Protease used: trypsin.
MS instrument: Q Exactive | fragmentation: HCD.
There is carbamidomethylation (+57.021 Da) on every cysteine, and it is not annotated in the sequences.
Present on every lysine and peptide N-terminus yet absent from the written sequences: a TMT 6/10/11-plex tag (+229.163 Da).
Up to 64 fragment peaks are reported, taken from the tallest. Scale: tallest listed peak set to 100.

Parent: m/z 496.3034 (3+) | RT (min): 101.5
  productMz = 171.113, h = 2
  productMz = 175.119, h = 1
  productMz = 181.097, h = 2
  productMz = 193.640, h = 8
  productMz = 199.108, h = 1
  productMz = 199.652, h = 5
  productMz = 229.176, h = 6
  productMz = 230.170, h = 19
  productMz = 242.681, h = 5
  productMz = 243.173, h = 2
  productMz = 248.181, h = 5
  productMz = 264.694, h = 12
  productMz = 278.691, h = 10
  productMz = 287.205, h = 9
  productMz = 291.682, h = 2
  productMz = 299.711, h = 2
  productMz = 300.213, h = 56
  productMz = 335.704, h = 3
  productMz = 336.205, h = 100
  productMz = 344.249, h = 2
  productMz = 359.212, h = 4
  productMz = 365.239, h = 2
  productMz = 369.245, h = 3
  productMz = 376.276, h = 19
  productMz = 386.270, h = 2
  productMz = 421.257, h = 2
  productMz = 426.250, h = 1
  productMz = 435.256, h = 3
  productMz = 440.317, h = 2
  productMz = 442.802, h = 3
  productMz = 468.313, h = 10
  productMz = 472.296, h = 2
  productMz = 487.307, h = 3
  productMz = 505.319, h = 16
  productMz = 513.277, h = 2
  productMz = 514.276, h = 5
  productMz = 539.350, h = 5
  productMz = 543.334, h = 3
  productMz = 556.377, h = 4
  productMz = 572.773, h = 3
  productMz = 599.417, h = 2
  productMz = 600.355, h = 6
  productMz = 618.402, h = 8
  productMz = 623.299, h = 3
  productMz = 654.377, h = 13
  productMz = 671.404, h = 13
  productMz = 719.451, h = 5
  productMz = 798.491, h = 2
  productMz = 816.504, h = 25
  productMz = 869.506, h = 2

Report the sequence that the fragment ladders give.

The precursor appears at m/z 496.3034 with charge 3+; its neutral mass is 1485.888 Da.

The y-ion series, read from the C-terminus, with a start of 19.018 (water plus a proton):
y1 376.276: +357.258 = K(+229.16)
y2 505.319: +129.043 = E
y3 618.402: +113.083 = L/I
y4 719.451: +101.049 = T
y5 816.504: +97.053 = P
Between the last y ion and the whole peptide (MH+): 670.39 = a gap, left open

b ions read from the N-terminal end; the starting point is a proton (1.007):
b1 386.270: +385.263 = R with the terminal +229.16
b3 556.377: +170.107 = a gap (could be A + V, or G + L/I, in either order)
b4 671.404: +115.027 = D
b6 869.506: +198.102 = a gap (could be P + T, in either order)
Gap between the last b ion and the whole peptide (MH+, less water): 599.38 = a gap, left open

These steps get as far as R[170.107 Da]DPTLEK, leaving the gaps open. L stands for leucine or isoleucine, which have the same mass.

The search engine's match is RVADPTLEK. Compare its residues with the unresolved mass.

170.107 Da is VA, whose residues add up to 170.106.
Peptide mass: 1485.892 Da (calculated).

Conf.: 0.99
Interpreted peaks:
| m/z | ion |
|---|---|
| 171.113 | internal-VA |
| 181.097 | internal-PT-H2O |
| 193.640 | b(1)^2 |
| 199.108 | internal-PT |
| 230.170 | intact tag |
| 243.173 | b(2)^2 |
| 278.691 | b(3)^2 |
| 336.205 | b(4)^2 |
| 376.276 | y(1) |
| 386.270 | b(1) |
| 426.250 | b(6)-H2O^2 |
| 435.256 | b(6)^2 |
| 468.313 | b(2)-NH3 |
| 487.307 | y(2)-H2O |
| 505.319 | y(2) |
| 539.350 | b(3)-NH3 |
| 556.377 | b(3) |
| 618.402 | y(3) |
| 654.377 | b(4)-NH3 |
| 671.404 | b(4) |
| 719.451 | y(4) |
| 798.491 | y(5)-H2O |
| 816.504 | y(5) |
| 869.506 | b(6) |